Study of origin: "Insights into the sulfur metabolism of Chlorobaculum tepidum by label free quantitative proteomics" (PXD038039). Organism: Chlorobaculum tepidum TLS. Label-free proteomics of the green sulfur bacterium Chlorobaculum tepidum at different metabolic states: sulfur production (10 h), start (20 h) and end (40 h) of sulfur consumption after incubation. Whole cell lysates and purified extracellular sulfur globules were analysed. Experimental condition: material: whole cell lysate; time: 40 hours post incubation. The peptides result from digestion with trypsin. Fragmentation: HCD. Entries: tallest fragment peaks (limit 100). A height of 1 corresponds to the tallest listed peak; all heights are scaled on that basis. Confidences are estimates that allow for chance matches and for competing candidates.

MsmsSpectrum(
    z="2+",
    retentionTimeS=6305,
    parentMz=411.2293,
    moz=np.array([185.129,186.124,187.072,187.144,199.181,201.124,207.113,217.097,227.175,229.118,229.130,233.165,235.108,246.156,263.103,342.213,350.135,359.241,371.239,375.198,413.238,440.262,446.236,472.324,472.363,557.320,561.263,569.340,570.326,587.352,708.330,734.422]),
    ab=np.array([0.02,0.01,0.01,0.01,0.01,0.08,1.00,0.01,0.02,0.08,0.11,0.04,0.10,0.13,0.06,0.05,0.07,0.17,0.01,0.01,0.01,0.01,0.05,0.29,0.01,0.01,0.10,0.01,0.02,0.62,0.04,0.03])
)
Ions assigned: a2 207.11, y5 587.35, y4 472.32, y3 359.24, y2 246.16, y2-NH3 229.13, b2 235.11, internal-DI-CO 201.12, internal-DI 229.12, b3 350.14, internal-FD 263.10, y3-NH3 342.21, y6 734.42, internal-IL 227.18, y5-NH3 570.33, internal-LA 185.13, y5-H2O 569.34, internal-IL-CO 199.18, internal-DILA 413.24, b2-H2O 217.10
Shortlist:
1. SFDILAR | near certain, 99%
Formula: C37H60N10O11
Precursor mass error: -0.3 ppm
Intensity explained: 90%
Cleavages seen: 5 of 6
Organism: Chlorobaculum tepidum
Measured neutral mass: 820.444 Da
Order not fixed by the main ion series: A6-R7